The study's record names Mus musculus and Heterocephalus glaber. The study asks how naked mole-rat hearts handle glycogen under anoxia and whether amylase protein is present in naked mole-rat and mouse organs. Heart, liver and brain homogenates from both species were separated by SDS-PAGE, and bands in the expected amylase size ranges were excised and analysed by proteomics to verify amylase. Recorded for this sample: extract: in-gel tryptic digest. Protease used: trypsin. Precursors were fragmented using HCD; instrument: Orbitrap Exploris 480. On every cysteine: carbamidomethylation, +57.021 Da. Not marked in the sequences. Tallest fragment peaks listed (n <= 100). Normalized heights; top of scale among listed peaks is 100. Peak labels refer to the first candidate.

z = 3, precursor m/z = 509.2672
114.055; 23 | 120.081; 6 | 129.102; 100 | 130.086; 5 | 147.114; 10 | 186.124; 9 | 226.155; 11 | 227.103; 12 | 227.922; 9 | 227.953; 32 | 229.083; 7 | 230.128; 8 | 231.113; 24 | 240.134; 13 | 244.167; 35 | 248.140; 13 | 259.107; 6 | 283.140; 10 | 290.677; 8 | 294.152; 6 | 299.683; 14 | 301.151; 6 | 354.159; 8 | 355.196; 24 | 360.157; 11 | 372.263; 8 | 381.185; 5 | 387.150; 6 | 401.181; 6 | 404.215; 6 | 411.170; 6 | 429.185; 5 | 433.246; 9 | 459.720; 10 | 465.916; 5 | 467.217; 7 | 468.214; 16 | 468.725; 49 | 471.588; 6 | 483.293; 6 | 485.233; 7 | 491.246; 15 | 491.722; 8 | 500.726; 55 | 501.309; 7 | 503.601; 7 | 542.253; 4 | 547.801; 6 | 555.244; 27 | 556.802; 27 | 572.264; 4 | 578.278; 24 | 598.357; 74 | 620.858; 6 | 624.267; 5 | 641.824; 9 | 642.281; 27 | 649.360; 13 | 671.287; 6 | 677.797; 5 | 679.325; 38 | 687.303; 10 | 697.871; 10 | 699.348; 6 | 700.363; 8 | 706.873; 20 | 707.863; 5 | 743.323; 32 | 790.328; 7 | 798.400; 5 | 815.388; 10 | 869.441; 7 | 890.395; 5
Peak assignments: 147.114: y(1) +K; 244.167: y(2) +P; 372.263: y(3) +K; 501.309: y(4) +E; 598.357: y(5) +P; 299.683: y(5)++; 556.802: y(10)++; 620.858: y(11)++ +K; 649.360: y(12)++ +G; 433.246: y(12)+++; 706.873: y(13)++ +D; 471.588: y(13)+++; 114.055: b(1) +(ac)-A; 229.083: b(2) +D; 485.233: b(5) +GKA; 542.253: b(6) +G; 641.824: b(12)++; 129.102: y(1)-H2O; 130.086: y(1)-NH3; 226.155: y(2)-H2O; 483.293: y(4)-H2O; 290.677: y(5)-H2O++; 547.801: y(10)-H2O++; 697.871: y(13)-H2O++; 468.214: b(5)-NH3; 503.601: parent-NH3+++; 301.151: int DGK; 355.196: int EKP; 387.150: int AGEE
Candidate: (ac)-ADGKAGEEKPEKPK, probability 99%
Mods: acetylation on the N-terminus; Chemical formula: C65H108N18O24; Theoretical neutral mass: 1524.7784 Da; Mass error: +0.9 ppm; Intensity explained: 46%; Cleavages seen: 11 of 13; Protein: PEST proteolytic signal-containing nuclear protein (PCNP, G5C018); Location: 2-15; Organism: Heterocephalus glaber; Neutral mass: 1524.780 Da
Likely also present: QFTSSSSM(ox)K/2 at m/z 509.73, with 555.244: y(5); 642.281: y(6); 743.323: y(7); 890.395: y(8)